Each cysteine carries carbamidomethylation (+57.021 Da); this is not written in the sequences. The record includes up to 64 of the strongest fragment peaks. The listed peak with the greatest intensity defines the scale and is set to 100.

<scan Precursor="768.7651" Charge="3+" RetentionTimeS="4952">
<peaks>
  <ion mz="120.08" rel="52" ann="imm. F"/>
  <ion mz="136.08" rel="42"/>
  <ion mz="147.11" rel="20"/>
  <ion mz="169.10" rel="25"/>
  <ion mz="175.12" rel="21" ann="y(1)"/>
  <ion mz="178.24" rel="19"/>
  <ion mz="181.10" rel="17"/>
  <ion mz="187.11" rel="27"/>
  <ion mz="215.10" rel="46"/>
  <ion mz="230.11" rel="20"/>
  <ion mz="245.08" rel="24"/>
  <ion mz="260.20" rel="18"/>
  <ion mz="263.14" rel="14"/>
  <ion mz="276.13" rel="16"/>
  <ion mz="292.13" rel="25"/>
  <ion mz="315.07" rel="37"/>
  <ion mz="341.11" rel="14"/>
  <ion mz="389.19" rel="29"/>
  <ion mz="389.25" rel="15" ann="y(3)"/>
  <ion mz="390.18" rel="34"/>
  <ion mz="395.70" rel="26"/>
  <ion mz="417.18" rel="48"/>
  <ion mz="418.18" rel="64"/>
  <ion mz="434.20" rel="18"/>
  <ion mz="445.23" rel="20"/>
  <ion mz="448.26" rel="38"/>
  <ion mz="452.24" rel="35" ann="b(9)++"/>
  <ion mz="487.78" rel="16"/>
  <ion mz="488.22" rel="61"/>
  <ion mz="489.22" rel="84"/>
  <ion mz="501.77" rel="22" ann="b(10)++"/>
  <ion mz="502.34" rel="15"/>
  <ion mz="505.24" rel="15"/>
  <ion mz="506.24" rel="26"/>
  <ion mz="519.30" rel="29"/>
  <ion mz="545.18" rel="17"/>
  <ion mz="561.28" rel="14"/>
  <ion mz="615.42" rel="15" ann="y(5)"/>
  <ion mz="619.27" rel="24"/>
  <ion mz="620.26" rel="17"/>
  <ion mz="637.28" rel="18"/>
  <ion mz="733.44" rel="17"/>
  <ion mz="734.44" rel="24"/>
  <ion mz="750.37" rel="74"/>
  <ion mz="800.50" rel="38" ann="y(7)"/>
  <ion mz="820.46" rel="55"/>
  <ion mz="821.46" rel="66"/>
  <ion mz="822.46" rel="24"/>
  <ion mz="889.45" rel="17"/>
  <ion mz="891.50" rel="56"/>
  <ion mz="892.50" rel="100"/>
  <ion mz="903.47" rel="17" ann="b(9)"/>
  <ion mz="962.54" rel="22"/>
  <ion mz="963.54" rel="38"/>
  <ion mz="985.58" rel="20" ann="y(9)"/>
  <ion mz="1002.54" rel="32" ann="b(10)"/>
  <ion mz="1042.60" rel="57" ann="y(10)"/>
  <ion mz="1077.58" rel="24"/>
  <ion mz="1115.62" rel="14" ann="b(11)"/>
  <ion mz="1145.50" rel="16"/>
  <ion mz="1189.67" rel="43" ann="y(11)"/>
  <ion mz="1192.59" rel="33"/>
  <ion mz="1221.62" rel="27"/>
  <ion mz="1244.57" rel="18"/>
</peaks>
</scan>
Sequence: LPGAVAHQEVIFGGQGQLLTIR 90%
Modifications: none | Molecular formula: C104H170N30O29 | Mass error: -0.7 ppm | Cleavages seen: 9 of 21 | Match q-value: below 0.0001
Likely also present: VDEDNAASTLAGMIK, charge 2, m/z 767.88; its peaks: y(1) 147.11, b(2) 215.10, y(2) 260.20, y(4) 448.26, y(5) 519.30, y(8) 820.46, y(9) 891.50, y(10) 962.54

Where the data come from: Source organism: Moorella thermoacetica ATCC 39073. Conditions of this sample: strain: ATCC 39073. Proteins were proteolysed with trypsin. These are HCD spectra acquired on Orbitrap Fusion Lumos.